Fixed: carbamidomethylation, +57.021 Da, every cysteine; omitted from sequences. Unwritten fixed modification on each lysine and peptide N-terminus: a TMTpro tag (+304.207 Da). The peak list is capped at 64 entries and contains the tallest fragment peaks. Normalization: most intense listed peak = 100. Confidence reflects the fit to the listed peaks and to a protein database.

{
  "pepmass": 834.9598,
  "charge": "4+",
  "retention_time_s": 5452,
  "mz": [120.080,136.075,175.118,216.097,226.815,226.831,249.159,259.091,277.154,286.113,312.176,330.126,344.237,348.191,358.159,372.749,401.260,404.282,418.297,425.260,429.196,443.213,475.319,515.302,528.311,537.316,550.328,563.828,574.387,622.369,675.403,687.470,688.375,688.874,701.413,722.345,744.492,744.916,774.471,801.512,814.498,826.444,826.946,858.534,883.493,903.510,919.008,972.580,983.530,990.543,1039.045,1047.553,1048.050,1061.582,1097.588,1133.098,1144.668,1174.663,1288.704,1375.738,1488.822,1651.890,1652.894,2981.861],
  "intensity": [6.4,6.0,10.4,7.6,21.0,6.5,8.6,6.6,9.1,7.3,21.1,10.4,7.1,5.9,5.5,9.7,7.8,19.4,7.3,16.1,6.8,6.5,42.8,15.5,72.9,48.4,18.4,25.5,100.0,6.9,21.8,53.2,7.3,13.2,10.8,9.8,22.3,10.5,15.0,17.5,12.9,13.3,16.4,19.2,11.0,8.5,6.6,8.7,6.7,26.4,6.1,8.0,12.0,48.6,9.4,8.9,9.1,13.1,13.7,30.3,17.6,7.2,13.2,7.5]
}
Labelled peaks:
175.12 → y1
312.18 → y2
425.26 → y3
675.40 → y5
774.47 → y6
903.51 → y7
990.54 → y8
1061.58 → y9
1174.66 → y10
1288.70 → y11
1375.74 → y12
688.38 → y12 2+
1488.82 → y13
744.92 → y13 2+
1651.89 → y14
826.44 → y14 2+
1047.55 → y18 2+
404.28 → b1
475.32 → b2
574.39 → b3
687.47 → b4
744.49 → b5
801.51 → b6
858.53 → b7
972.58 → b8
1144.67 → b10
1039.05 → y18-NH3 2+
216.10 → NT internal
249.16 → LY-CO internal
259.09 → EE internal
277.15 → LY internal
286.11 → GGGN internal
330.13 → EEA internal
348.19 → ALY internal
358.16 → VEE internal
429.20 → AVEE internal
443.21 → EEAL internal
136.08 → Y immonium
826.95 → y14 2+ 13C
1048.05 → y18 2+ 13C
1652.89 → y14 13C
Sequence: VAVIGGGNTAVEEALYLSNIASEVHLIHR (very high)
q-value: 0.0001
Precursor neutral mass: 3335.810 Da
Stretches of unproven order: T9-A10, E12-L15, H25-L26

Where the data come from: Digestion was done with trypsin. Spectra were acquired on Orbitrap Fusion Lumos.